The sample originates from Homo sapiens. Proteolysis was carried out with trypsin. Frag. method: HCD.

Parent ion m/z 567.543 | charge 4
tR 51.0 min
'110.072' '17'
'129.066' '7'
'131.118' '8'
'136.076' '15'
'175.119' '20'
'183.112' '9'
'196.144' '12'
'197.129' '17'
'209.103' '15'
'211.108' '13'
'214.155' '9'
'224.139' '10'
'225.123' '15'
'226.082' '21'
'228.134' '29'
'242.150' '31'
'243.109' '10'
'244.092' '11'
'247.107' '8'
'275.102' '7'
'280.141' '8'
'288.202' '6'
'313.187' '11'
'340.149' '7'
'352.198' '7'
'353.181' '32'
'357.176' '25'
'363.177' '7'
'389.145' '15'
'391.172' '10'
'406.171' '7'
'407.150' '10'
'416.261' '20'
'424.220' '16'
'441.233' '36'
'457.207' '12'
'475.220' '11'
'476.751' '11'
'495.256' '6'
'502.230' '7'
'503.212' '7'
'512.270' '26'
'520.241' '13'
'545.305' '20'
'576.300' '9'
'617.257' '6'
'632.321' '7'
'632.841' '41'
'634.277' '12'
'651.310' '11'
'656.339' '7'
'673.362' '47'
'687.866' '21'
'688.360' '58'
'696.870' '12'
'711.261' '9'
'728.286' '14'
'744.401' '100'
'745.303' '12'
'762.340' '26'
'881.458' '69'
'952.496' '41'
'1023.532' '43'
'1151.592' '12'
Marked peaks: 175.119 y1, 288.202 y2, 416.261 y3, 545.305 y4, 673.362 y5, 744.401 y6, 881.458 y7, 441.233 y7 2+, 952.496 y8, 476.751 y8 2+, 1023.532 y9, 512.270 y9 2+, 1151.592 y10, 576.300 y10 2+, 632.841 y11 2+, 696.870 y12 2+, 228.134 b2, 357.176 b3, 520.241 b4, 634.277 b5, 762.340 b6, 656.339 y5-NH3, 687.866 y12-H2O 2+, 688.360 y12-NH3 2+, 211.108 b2-NH3, 340.149 b3-NH3, 502.230 b4-H2O, 503.212 b4-NH3, 617.257 b5-NH3, 209.103 internal AH, 214.155 internal QL-CO, 226.082 internal NE-H2O, 242.150 internal QL, 243.109 internal NQ, 244.092 internal NE, 280.141 internal AAH, 313.187 internal LQA, 406.171 internal YNQ, 457.207 internal AQEQ, 110.072 immonium H, 136.076 immonium Y
First choice: LNEYNQLQLQAAHAQEQIR
Est. probability: 99%
Mods: none | Matched intensity: 78% | Species: Homo sapiens | Neutral mass: 2266.143 Da